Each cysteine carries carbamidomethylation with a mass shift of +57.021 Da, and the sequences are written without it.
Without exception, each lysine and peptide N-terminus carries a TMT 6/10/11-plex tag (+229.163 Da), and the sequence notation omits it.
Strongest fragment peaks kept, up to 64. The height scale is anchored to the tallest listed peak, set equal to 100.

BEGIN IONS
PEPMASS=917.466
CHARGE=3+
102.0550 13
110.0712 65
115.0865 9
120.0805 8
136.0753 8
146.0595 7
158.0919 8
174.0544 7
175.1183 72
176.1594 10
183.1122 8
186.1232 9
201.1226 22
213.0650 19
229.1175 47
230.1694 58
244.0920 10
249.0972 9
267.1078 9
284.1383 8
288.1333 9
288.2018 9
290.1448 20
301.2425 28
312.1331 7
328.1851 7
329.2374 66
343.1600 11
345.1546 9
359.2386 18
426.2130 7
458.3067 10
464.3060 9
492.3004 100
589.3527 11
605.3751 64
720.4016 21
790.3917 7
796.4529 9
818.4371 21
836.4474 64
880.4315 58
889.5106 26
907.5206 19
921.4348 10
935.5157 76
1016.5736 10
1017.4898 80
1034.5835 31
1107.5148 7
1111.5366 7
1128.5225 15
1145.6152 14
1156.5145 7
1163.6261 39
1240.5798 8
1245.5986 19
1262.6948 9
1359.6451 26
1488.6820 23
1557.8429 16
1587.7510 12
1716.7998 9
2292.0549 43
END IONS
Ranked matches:
- VYPW(kyn)GVVEVENVEHCDFVALR (confidence 90%)
PTMs: oxidation to kynurenine on W4 | Theoretical neutral mass: 2749.3737 Da | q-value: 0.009 | Observed mass: 2749.376 Da
Annotation:
102.06,Imm-E
110.07,Imm-H
120.08,Imm-F
136.08,Imm-Y
158.09,y1-NH3
175.12,y1
201.12,internal-VE-CO
229.12,internal-VE
230.17,whole tag
244.09,internal-EN
249.10,internal-EH-H2O
267.11,internal-EH
288.13,internal-PW(kyn)
288.20,y2
301.24,a1
328.19,internal-VVE
329.24,b1
343.16,internal-VEN
345.15,internal-PW(kyn)G
359.24,y3
458.31,y4
464.31,a2
492.30,b2
589.35,b3
605.38,y5
720.40,y6
818.44,b5-H2O
836.45,b5
880.43,y7
907.52,a6
935.52,b6
1016.57,b7-H2O
1017.49,y8
1034.58,b7
1128.52,y9-H2O
1145.62,b8-H2O
1163.63,b8
1245.60,y10
1262.69,b9
1359.65,y11
1488.68,y12
1587.75,y13
1716.80,y14

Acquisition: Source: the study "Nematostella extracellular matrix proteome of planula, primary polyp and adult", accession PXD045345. The sample analysed here came from Nematostella vectensis. Proteins were cut into peptides with trypsin. Mass spectrometer used: Q Exactive.